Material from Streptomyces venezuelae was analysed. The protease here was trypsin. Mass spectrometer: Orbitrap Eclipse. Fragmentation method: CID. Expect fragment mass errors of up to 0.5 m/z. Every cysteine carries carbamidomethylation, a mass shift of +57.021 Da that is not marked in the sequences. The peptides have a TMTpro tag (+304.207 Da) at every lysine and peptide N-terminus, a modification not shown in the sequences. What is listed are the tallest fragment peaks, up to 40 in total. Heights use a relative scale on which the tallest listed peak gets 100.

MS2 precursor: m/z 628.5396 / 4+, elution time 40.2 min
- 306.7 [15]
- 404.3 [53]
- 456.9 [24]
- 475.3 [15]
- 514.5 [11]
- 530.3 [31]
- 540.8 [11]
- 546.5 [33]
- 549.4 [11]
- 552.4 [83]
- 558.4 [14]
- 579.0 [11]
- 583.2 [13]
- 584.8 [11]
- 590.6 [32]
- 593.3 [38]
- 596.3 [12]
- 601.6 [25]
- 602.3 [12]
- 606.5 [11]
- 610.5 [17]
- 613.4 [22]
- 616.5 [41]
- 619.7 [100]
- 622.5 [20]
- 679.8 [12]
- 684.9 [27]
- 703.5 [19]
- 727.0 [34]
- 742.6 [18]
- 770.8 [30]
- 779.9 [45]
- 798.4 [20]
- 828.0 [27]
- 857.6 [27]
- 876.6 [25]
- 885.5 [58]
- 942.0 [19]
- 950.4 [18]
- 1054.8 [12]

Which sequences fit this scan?
  VPGAIDNGDHGDTACDHYHR - 99%

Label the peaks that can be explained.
[(475.3, "y(3)"), (306.7, "y(4)++"), (616.5, "y(10)++"), (684.9, "y(11)++"), (770.8, "y(13)++"), (514.5, "y(13)+++"), (828.0, "y(14)++"), (552.4, "y(14)+++"), (885.5, "y(15)++"), (590.6, "y(15)+++"), (1054.8, "y(19)++"), (703.5, "y(19)+++"), (404.3, "b(1)"), (558.4, "b(3)"), (857.6, "b(6)"), (727.0, "b(12)++"), (950.4, "b(16)++"), (679.8, "b(17)+++"), (779.9, "b(19)+++"), (530.3, "a(3) or y(8)++"), (742.6, "b(5) or y(12)++")]

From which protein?
Beta-glucosidase (DEJ46_00425, A0A5P2AI56), residues 51 to 70.